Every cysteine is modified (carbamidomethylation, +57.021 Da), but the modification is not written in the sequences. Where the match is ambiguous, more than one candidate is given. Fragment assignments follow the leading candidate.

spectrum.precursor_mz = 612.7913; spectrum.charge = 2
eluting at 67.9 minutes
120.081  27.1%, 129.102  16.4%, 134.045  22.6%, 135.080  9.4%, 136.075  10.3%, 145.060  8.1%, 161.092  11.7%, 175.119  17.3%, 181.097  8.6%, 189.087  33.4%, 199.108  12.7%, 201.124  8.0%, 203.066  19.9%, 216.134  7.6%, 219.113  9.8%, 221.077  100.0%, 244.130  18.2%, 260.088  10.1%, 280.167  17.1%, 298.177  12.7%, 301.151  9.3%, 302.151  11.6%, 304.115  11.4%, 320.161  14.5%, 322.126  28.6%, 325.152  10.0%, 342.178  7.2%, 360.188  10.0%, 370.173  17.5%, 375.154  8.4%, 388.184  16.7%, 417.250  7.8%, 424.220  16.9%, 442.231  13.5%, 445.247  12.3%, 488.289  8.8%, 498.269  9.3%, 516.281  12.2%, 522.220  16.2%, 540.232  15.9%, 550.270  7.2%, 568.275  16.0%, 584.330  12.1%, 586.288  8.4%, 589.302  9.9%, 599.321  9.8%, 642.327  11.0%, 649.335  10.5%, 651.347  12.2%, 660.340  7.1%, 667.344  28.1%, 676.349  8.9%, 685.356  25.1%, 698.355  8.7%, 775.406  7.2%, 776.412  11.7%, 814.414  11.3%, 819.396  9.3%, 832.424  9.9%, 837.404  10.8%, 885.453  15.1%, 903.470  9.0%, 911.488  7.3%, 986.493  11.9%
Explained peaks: 120.081 imm F, 134.045 y_1, 145.060 b_2, 161.092 internal TS-CO, 181.097 internal PT-H2O, 189.087 internal TS, 199.108 internal PT, 201.124 internal TV, 203.066 y_2-H2O, 216.134 a_3, 219.113 internal FA, 221.077 y_2, 244.130 b_3, 280.167 internal PTV-H2O, 298.177 internal PTV, 301.151 b_4, 302.151 internal FAT-H2O, 304.115 y_3-H2O, 320.161 internal FAT, 322.126 y_3, 360.188 a_5, 370.173 b_5-H2O, 375.154 y_4-H2O, 388.184 b_5, 445.247 internal PTVF, 516.281 internal PTVFA, 522.220 y_5-H2O, 540.232 y_5, 568.275 b_7-H2O, 586.288 b_7, 667.344 b_8-H2O, 685.356 b_8, 814.414 b_9-H2O, 819.396 y_8-H2O, 832.424 b_9, 837.404 y_8, 885.453 b_10-H2O, 903.470 b_10, 986.493 b_11-H2O
Candidate: SGVGSPTVFATSD - near certain
Mods: none | Chemical formula: C52H81N13O21 | Monoisotopic mass: 1223.5670 Da | Mass error: +0.9 ppm | Matched intensity: 72% | Backbone bonds with an ion: 10 of 12 | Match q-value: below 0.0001 | Source protein: Long-chain-fatty-acid--AMP ligase FadD32 (fadD32, O53580) | Precursor neutral mass: 1223.568 Da | Order taken from the database: S1-G2, P6-T7

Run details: Sample species: Mycobacterium tuberculosis H37Rv. Cleaved with trypsin. The data come from Orbitrap Eclipse.